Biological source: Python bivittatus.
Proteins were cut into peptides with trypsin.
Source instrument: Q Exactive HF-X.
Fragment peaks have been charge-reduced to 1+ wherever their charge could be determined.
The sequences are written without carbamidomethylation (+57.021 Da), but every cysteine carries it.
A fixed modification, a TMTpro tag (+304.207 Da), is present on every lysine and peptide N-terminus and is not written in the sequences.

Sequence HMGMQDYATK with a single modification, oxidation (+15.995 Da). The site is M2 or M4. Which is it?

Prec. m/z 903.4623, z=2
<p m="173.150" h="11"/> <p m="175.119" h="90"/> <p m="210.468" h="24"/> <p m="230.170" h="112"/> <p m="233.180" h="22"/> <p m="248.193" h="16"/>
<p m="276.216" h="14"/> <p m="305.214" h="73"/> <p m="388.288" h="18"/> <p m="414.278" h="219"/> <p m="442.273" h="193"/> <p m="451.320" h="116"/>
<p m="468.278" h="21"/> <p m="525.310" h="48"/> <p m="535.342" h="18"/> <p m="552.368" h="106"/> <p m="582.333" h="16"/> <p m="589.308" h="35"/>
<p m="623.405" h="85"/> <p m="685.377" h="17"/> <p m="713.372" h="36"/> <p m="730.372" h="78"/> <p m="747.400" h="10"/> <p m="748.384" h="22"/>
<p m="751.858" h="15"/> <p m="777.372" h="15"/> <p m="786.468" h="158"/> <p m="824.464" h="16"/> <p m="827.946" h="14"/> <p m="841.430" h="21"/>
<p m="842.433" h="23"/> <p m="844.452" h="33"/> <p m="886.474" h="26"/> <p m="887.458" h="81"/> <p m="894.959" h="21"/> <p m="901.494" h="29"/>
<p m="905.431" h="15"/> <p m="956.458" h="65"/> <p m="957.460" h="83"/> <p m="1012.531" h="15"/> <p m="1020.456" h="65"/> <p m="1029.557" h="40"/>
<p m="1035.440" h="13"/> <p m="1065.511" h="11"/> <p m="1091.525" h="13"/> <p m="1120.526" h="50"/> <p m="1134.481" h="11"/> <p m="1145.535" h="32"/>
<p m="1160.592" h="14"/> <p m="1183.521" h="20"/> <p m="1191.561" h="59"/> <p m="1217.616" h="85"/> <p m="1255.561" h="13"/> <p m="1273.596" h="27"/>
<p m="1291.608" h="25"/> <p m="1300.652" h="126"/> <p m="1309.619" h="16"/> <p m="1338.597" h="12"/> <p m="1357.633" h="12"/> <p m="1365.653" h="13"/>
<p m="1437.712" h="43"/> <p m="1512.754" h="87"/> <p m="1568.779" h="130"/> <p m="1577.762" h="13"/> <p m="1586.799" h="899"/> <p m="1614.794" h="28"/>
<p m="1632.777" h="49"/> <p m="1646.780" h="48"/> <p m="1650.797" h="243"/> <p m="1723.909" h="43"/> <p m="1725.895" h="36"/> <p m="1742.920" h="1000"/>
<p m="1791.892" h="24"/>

The site is M2: HM[+15.9949]GMQDYATK. For b2 at 589.308, y7 at 1160.592 and y8 at 1217.616, M2 gives a match and placement on M4 gives none.

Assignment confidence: 99%
Peak identities:
451.320	y1
552.368	y2
623.405	y3
786.468	y4
901.494	y5
1029.557	y6
1160.592	y7
1217.616	y8
442.273	b1
589.308	b2
777.372	b4
905.431	b5
1020.456	b6
1183.521	b7
535.342	y2-NH3
1012.531	y6-NH3
1300.652	y9-CH4SO
525.310	b2-CH4SO
582.333	b3-CH4SO
713.372	b4-CH4SO
841.430	b5-CH4SO
956.458	b6-CH4SO
1291.608	b9-CH4SO
414.278	a1
305.214	whole tag